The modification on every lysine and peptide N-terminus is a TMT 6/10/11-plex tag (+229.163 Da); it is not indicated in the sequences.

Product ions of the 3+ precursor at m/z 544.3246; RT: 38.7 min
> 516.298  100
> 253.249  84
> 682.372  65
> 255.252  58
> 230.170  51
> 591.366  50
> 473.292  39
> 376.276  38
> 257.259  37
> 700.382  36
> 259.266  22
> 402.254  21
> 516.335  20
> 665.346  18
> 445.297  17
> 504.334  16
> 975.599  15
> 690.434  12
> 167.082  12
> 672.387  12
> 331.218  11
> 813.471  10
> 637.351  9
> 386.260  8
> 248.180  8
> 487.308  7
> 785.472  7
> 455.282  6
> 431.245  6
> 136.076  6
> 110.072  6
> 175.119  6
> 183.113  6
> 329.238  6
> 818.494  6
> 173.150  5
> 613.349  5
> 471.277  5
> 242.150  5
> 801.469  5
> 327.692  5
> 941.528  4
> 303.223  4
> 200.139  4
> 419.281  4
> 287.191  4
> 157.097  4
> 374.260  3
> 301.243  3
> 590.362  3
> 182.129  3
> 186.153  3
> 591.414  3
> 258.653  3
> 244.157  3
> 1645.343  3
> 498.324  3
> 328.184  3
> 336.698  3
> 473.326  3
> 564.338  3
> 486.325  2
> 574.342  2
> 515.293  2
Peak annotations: y1 at 376.28, y2 at 504.33, y3 at 591.37, y4 at 690.43, y5 at 818.49, b1 at 331.22, b2 at 402.25, b3 at 516.30, b4 at 613.35, b5 at 700.38, b6 at 813.47, b7 at 941.53, y2-18 at 486.33, y2-17 at 487.31, y2-17(2+) at 244.16, y3-17 at 574.34, y5-17 at 801.47, b5-18 at 682.37, a1 at 303.22, a2 at 374.26, a5 at 672.39, a6 at 785.47, int IQ at 242.15, cleaved tag at 230.17
Peptide: TANPSIQVSQK, 99%
Mods: only the fixed ones
Monoisotopic mass: 1629.9456 Da
Explained intensity: 51%
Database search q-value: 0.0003
Taxon: Pisum sativum
Neutral mass: 1629.952 Da
Order not fixed by the main ion series: none

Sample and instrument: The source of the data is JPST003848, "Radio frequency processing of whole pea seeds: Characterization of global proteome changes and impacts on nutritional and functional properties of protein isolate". The analysed material came from Lathyrus oleraceus subsp. oleraceus. Recorded for this sample: material: seed protein isolate. Proteins were proteolysed with trypsin. Spectra from Q Exactive.